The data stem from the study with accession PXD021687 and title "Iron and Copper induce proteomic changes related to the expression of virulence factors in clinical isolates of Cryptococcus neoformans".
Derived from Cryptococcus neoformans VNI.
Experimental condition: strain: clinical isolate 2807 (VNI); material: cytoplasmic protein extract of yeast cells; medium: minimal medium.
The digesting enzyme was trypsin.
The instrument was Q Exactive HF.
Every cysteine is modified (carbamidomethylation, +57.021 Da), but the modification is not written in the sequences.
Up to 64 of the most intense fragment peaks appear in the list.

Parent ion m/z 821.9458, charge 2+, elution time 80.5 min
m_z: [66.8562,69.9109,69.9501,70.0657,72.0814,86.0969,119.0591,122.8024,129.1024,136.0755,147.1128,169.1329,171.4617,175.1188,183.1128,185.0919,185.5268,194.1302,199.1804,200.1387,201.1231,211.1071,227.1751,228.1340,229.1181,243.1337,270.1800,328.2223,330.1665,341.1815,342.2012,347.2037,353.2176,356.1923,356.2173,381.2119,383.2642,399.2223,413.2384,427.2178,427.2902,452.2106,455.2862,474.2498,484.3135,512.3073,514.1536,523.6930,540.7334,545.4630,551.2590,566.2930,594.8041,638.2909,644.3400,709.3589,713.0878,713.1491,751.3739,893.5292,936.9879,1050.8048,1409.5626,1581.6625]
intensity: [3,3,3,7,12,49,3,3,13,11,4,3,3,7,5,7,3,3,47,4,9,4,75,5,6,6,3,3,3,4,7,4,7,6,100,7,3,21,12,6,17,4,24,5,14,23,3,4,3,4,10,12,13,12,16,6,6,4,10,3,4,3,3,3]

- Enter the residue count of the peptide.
  Residues: 16.

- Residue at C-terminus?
  Arginine (R).

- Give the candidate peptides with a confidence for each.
  LIEVGPSPVLSGM(ox)ATR (confidence 99%)

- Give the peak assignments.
  * 175.1188 = y1
* 347.2037 = y3
* 551.2590 = y5
* 638.2909 = y6
* 751.3739 = y7
* 474.2498 = y9²⁺
* 566.2930 = y11²⁺
* 594.8041 = y12²⁺
* 644.3400 = y13²⁺
* 227.1751 = b2
* 356.2173 = b3
* 455.2862 = b4
* 512.3073 = b5
* 199.1804 = a2
* 328.2223 = a3
* 427.2902 = a4
* 484.3135 = a5
* 183.1128 = int LS-H2O
* 185.0919 = int PS
* 201.1231 = int LS
* 211.1071 = int EV-H2O
* 229.1181 = int EV
* 243.1337 = int IE
* 341.1815 = int VGPS
* 342.2012 = int IEV
* 381.2119 = int PSPV
* 399.2223 = int IEVG
* 70.0657 = imm. P
* 72.0814 = imm. V
* 86.0969 = imm. L/I

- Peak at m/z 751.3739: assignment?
  The peak at m/z 751.3739 comes from y7, that is, the last 7 residues (LSGMATR), charge 1+.

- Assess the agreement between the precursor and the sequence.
  m/z (calc) = 821.9453; error = +0.6 ppm.

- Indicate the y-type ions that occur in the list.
  y1, y3, y5, y6, y7, y9, y11, y12 and y13.